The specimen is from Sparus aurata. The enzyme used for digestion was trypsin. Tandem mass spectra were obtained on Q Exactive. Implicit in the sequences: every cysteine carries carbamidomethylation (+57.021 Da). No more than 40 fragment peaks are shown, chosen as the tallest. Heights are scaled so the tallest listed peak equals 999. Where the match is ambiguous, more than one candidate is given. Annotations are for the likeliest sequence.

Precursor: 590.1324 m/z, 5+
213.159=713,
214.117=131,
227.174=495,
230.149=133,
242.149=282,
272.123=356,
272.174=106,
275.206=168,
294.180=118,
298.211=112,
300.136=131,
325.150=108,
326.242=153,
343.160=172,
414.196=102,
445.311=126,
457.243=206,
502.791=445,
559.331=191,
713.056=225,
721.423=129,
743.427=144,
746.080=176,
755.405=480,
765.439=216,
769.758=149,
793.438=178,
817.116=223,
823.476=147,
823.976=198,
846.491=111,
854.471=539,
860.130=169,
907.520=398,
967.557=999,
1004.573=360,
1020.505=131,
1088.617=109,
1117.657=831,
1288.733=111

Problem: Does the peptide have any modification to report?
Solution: Negative.

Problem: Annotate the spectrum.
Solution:
- y2 +KK, 275.206
- y4 +AV, 445.311
- y6 +FE, 721.423
- y8 +SV, 907.520
- y10 +PL, 1117.657
- y10²⁺, 559.331
- y15²⁺, 823.476
- y19³⁺, 713.056
- y20³⁺ +V, 746.080
- y21³⁺ +A, 769.758
- y22³⁺ +A, 793.438
- y23³⁺ +A, 817.116
- y24³⁺ +E, 860.130
- b2 +LL, 227.174
- b3 +A, 298.211
- AAA internal, 214.117
- AAV internal, 242.149
- AAE internal, 272.123
- AAEA internal, 343.160
- y15²⁺+i, 823.976

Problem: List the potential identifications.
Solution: LLAAEAAAVGYRDPTTTKPLSVFEAVKK
Assignment confidence: 98%
Alternatives: none

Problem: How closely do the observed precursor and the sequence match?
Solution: Theoretical m/z = 590.1318, thus error = +1.0 ppm.

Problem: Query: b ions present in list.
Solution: b2 and b3.

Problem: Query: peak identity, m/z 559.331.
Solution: Peak m/z 559.331 -> y10²⁺: the last 10 residues (PLSVFEAVKK), charge 2+.

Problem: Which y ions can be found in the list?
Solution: y2, y4, y6, y8, y10, y15, y19, y20, y21, y22, y23 and y24.